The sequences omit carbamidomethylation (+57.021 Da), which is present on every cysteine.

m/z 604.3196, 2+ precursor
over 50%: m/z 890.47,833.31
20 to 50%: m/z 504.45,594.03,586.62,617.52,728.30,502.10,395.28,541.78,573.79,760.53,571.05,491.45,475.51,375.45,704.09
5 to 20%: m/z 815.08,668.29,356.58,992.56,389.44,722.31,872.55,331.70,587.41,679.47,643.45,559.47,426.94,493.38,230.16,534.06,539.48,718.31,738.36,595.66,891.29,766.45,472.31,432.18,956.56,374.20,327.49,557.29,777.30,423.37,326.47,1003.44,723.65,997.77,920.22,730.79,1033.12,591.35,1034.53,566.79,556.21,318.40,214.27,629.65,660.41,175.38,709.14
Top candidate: GFIGDTIESIR (confidence 0.99)
Elemental formula: C53H86N14O18
Theoretical neutral mass: 1206.6245 Da
Mass error: +0.2 ppm
Matched intensity: 30%
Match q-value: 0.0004
Protein: Signal peptidase complex catalytic subunit SEC11 (Os06g0273800, Q5VN14)
Precursor neutral mass: 1206.625 Da
Order not shown by the fragments: G1-F2, E8-I10
Assigned peaks: 175.38 (y1), 504.45 (y4), 617.52 (y5), 718.31 (y6), 833.31 (y7), 890.47 (y8), 1003.44 (y9), 318.40 (b3), 591.35 (b6), 872.55 (y8-H2O), 472.31 (b5-H2O), 375.45 (y3 or b4), 595.66 (precursor-H2O^2), 891.29 (y8 isotope)

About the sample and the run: Source species: Oryza sativa. The sample: material: undifferentiated cultured cells; extract: tryptic digest. The digestion used trypsin. Spectrometer: LTQ Orbitrap. Fragments were measured at unit resolution, so match them within 0.5 m/z.